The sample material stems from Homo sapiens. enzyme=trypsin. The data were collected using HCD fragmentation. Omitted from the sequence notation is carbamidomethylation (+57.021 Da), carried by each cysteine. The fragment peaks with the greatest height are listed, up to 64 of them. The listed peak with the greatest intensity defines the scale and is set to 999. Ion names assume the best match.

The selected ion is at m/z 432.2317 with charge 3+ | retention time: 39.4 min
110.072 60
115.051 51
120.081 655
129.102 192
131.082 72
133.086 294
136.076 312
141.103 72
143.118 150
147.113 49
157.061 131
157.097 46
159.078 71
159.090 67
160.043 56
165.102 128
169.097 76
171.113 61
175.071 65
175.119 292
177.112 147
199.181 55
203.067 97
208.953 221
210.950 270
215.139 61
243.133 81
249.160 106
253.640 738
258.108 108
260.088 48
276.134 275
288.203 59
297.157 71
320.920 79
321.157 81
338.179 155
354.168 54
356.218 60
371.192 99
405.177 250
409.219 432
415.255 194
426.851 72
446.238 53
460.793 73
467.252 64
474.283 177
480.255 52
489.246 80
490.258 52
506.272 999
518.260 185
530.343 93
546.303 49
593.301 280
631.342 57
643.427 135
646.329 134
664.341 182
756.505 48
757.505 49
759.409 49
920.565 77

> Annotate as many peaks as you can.
175.119,y1 +R
338.179,y2 +Y
409.219,y3 +A
506.272,y4 +P
253.640,y4++
593.301,y5 +S
297.157,y5++
664.341,y6 +A
276.134,b2 +FQ
405.177,b3 +E
518.260,b4 +L
631.342,b5 +L
321.157,y2-NH3
489.246,y4-NH3
646.329,y6-H2O
759.409,y7-H2O
131.082,internal AS-CO
141.103,internal PA-CO
159.078,internal AS
169.097,internal PA
215.139,internal EL-CO
243.133,internal EL
258.108,internal QE
356.218,internal ELL
371.192,internal QEL
120.081,imm(F)
136.076,imm(Y)

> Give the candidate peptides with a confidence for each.
FQELLASPAYR
Reliability: 0.99

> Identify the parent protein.
Ribosome biogenesis protein SLX9 homolog (SLX9, Q9NSI2), residues 197 to 207.